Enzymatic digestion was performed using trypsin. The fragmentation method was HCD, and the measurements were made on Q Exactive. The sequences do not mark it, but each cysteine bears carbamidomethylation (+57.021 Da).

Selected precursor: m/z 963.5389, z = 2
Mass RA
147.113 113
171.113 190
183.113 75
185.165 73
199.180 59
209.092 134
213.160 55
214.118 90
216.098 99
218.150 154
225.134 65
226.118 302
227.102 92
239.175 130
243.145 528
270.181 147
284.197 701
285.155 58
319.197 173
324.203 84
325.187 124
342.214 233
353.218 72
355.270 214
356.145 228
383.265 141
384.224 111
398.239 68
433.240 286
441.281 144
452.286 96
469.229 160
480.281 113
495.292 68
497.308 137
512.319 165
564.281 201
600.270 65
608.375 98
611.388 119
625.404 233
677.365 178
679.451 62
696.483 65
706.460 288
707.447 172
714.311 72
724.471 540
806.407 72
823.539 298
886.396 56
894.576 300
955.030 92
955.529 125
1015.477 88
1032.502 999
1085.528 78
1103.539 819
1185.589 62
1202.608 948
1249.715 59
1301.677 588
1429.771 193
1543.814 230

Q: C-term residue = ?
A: Lysine, written K.

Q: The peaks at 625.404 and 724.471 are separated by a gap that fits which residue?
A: A difference of 99.067 is observed; it matches valine (V), residue mass 99.068.

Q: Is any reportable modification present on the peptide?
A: No, none to report.

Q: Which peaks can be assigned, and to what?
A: y1 147.11 | y2 218.15 | y3 319.20 | y4 433.24 | y5 564.28 | y6 677.37 | y7 806.41 | y9 1032.50 | y10 1103.54 | y11 1202.61 | y12 1301.68 | y13 1429.77 | y14 1543.81 | b2 171.11 | b3 284.20 | b4 383.27 | b5 497.31 | b6 625.40 | b7 724.47 | b8 823.54 | b9 894.58 | b12 1249.72 | y9-NH3 1015.48 | y10-H2O 1085.53 | y11-NH3 1185.59 | b5-NH3 480.28 | b6-NH3 608.38 | b7-H2O 706.46 | b7-NH3 707.45 | a4 355.27 | precursor-NH3²⁺ 955.03 | internal LV-CO 185.17 | internal PE-H2O 209.09 | internal LV 213.16 | internal VN 214.12 | internal NT 216.10 | internal PE 227.10 | internal NK 243.15 | internal GLV 270.18 | internal VNK 342.21 | internal PEE 356.15 | internal GLVN 384.22 | internal VNKV 441.28 | internal PEEL 469.23 | internal PEELM 600.27 | internal PEELMN 714.31 | precursor-NH3²⁺ M+1 955.53

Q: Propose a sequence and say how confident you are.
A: IGLVNKVVAPEELMNTAK
Confidence: 99%

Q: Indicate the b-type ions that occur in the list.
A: b2, b3, b4, b5, b6, b7, b8, b9 and b12.

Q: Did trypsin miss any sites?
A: Yes; the enzyme missed 1, after K6.